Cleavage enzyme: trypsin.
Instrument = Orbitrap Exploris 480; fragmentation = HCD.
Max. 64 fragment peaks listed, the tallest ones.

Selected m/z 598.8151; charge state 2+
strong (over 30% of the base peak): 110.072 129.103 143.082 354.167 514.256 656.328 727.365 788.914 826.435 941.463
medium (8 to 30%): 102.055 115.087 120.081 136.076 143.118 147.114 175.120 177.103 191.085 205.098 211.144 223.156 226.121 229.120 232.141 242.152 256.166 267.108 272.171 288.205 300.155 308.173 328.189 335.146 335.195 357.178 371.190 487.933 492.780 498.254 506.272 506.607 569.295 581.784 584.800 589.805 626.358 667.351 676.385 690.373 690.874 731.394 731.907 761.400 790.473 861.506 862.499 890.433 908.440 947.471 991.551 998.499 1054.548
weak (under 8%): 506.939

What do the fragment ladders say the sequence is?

The precursor, m/z 598.8151 with charge state 2+, has neutral mass 1195.616 Da.

From a start of water plus a proton (19.018), the y ions read from the C-terminal end:
y1 147.114: +128.096 = K
y3 335.195: +188.081 = a gap that fits G + M, or S + T (order open)
y4 498.254: +163.059 = Y
y5 569.295: +71.041 = A
y6 656.328: +87.033 = S
y7 727.365: +71.037 = A
y8 826.435: +99.070 = V
y9 941.463: +115.028 = D
y10 1054.548: +113.085 = L/I
MH+ minus the last y ion: 142.07 = perhaps A + A

b ladder from the N-terminus, baseline proton = 1.007:
b2 143.082: +142.075 = perhaps A + A
b3 256.166: +113.084 = L/I
b4 371.190: +115.024 = D

From these steps alone: [142.075 Da]LDVASAY[188.081 Da]K. L = Leu or Ile.

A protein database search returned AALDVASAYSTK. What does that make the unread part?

AA accounts for the 142.075 gap (calc. 142.074).
ST accounts for the 188.081 gap (calc. 188.080).
Total: 1195.608 Da calculated, 1195.616 Da from the precursor.

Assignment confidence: 0.99
Explained peaks: 115.09 a2, 129.10 y1-H2O, 136.08 imm(Y), 143.08 b2, 147.11 y1, 229.12 int. LD, 256.17 b3, 300.16 int. ALD, 328.19 int. LDV, 335.20 y3, 371.19 b4, 498.25 y4, 569.30 y5, 589.81 precursor-H2O 2+, 656.33 y6, 727.37 y7, 826.44 y8, 941.46 y9, 1054.55 y10